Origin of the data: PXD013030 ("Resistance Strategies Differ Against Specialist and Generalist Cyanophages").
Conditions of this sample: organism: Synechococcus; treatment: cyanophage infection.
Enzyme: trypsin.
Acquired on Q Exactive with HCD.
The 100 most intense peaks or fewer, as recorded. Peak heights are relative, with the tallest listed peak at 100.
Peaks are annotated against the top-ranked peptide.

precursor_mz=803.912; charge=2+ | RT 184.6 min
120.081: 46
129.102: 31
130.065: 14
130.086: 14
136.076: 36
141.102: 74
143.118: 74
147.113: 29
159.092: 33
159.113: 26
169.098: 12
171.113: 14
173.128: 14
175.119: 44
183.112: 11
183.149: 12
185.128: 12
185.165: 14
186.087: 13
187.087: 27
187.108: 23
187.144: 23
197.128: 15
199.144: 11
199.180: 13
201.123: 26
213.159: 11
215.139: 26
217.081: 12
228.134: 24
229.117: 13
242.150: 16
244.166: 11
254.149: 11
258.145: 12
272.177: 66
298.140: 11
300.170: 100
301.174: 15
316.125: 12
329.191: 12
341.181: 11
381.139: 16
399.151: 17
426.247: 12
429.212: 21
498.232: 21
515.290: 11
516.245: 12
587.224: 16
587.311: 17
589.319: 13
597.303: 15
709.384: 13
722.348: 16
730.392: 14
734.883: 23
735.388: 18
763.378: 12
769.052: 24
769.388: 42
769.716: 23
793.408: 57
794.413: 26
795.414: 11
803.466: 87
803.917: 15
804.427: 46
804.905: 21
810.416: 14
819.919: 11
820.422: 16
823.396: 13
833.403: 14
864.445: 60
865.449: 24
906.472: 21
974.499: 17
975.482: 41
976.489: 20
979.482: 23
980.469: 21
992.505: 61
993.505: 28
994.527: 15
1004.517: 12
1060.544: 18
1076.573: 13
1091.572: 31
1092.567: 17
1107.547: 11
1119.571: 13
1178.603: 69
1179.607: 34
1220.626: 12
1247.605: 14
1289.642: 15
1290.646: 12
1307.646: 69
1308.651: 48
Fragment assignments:
imm. F: 120.081
y1-H2O: 129.102
y1-NH3: 130.086
y1: 147.113
imm. W: 159.092
a2: 272.177
b2: 300.170
b2 13C: 301.174
b3: 429.212
b4-H2O: 498.232
b4: 516.245
y5: 589.319
b5-H2O: 597.303
y7: 793.408
y7 13C: 794.413
y7 13C2: 795.414
y8: 864.445
y8 13C: 865.449
y9-H2O: 974.499
y9-NH3: 975.482
y9-NH3 13C: 976.489
y9: 992.505
y9 13C: 993.505
y10: 1091.572
y10 13C: 1092.567
y11: 1178.603
y11 13C: 1179.607
y12-H2O: 1289.642
y12-H2O 13C: 1290.646
y12: 1307.646
y12 13C: 1308.651
Call: LWESVQAGFEDVVK
Match confidence: 99%
Modified residues: none; Intensity explained: 43%; Bonds covered: 8 of 13; Order not shown by the fragments: L1-W2, G8-F9, E10-V13